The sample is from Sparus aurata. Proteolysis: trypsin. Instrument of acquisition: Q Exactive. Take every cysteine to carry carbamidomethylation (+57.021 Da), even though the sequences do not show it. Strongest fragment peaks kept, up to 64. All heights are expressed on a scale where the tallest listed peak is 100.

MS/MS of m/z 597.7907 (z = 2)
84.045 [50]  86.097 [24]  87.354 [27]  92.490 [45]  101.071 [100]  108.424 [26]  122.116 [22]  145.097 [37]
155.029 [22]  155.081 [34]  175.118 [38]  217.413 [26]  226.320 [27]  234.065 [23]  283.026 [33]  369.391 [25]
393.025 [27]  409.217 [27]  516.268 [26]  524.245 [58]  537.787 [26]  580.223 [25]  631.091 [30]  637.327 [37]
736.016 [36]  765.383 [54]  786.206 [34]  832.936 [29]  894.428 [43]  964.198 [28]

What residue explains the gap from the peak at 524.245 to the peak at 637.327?
The difference is 113.082, which corresponds to leucine or isoleucine (L/I), residue mass 113.084.

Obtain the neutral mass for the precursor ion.
1193.567 Da, which is the difference m/z − 1.00728 multiplied by 2.

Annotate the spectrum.
175.12 y_1 +R, 409.22 y_3 +SF, 524.25 y_4 +D, 637.33 y_5 +I, 765.38 y_6 +Q, 894.43 y_7 +E, 155.08 b_2-18, 145.10 a_2, 84.05 imm E-18, 86.10 imm L/I, 101.07 imm Q

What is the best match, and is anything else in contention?
ATQEQIDSFR
Match probability: 0.99

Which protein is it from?
Phosphoglycerate kinase (PGK2, A0A671UGW5), residues 142 to 151.

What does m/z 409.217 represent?
The identity of the m/z 409.217 peak is y_3: the last 3 residues (SFR), charge 1+.

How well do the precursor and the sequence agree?
The deviation from the calculated m/z of 597.7911 is -0.7 ppm.

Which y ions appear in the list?
y1, y3, y4, y5, y6 and y7.